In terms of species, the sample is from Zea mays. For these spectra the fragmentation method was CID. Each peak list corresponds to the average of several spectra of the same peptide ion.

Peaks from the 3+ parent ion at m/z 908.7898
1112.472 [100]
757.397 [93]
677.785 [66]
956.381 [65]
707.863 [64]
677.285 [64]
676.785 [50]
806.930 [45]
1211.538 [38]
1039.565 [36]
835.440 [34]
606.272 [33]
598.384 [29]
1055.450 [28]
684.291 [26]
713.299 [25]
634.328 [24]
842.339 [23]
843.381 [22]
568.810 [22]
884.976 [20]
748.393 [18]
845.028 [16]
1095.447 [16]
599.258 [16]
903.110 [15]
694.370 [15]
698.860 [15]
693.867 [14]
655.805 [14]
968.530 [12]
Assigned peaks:
1112.472	y10
757.397	b15++
956.381	y8
707.863	b14++
806.930	b16++
1211.538	y11
1039.565	b11
835.440	b17++
606.272	y11++
598.384	b6
1055.450	y9
713.299	y6
634.328	b13++
842.339	y7
843.381	y15++
568.810	b12++
884.976	b18++
748.393	b15-H2O++
1095.447	y10-NH3
599.258	y5
698.860	b14-H2O++
655.805	y12++
968.530	b10
Top hit: KVVISAPSADAPMFVVGVNENSYDSK
Certainty: 99%
PTMs: none; Elemental formula: C120H190N30O40S; Bonds covered: 13 of 25